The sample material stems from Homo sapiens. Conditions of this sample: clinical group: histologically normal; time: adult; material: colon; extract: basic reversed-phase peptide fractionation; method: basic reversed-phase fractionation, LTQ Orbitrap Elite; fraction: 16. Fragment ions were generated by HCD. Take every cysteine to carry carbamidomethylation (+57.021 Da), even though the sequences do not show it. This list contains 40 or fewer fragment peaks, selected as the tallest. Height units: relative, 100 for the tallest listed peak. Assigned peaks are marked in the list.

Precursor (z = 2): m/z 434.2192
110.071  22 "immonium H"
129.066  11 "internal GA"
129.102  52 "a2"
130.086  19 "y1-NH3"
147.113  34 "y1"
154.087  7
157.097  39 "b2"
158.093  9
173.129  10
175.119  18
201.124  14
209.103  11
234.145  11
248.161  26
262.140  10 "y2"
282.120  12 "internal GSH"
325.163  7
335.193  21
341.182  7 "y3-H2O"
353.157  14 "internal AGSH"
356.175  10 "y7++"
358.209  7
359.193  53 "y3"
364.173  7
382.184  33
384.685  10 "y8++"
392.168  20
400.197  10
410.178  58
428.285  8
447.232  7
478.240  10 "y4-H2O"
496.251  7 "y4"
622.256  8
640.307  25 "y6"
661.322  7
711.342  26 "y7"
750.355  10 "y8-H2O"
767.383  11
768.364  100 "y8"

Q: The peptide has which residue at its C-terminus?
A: K = lysine.

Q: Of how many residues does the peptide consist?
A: Its length is 9 residues.

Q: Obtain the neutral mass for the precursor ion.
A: 866.424 Da, from (m/z − 1.00728) × 2.

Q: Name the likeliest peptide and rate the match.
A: VGAGSHPN[Deamidated]K 0.99

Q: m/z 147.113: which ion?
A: The signal at m/z 147.113 corresponds to y1, namely the last residue (K), charge 1+.

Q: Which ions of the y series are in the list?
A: y1, y2, y3, y4, y6, y7 and y8.

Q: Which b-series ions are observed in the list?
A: b2.